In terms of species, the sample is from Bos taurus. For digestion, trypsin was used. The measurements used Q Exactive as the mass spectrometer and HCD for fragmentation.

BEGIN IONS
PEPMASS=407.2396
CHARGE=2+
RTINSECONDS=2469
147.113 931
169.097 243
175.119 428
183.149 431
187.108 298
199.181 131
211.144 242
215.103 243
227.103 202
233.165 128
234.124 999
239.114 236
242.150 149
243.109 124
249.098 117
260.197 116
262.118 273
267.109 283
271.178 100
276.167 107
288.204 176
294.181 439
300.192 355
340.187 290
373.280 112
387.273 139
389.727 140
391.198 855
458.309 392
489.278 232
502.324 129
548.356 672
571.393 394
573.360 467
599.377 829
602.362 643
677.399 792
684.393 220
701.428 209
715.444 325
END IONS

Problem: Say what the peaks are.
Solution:
147.11: y1 +K
260.20: y2 +L
373.28: y3 +I
502.32: y4 +E
599.38: y5 +P
300.19: y5++
215.10: b2 +VD
187.11: a2
340.19: internal PEI

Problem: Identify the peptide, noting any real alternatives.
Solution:
1. VDPEILK, secure, 98%